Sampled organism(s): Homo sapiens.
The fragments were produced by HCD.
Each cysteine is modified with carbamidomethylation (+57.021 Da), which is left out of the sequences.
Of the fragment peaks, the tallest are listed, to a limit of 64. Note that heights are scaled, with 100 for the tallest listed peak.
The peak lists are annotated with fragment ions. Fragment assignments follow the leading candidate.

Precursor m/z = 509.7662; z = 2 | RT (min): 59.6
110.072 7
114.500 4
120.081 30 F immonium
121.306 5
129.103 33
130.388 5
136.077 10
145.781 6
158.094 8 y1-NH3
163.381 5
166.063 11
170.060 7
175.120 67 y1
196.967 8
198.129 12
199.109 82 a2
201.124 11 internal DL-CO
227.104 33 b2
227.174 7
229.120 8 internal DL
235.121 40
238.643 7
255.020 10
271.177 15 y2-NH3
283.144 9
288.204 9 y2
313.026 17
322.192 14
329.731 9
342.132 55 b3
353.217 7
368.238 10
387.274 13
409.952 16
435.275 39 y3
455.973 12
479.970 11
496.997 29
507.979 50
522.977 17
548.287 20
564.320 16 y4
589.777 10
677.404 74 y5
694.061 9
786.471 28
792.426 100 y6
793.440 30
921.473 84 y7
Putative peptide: PEDLEFIR
Assignment confidence: secure
Monoisotopic mass: 1017.5131 Da; Intensity explained: 56%; Taxon: Homo sapiens; Observed mass: 1017.518 Da; Order taken from the database: none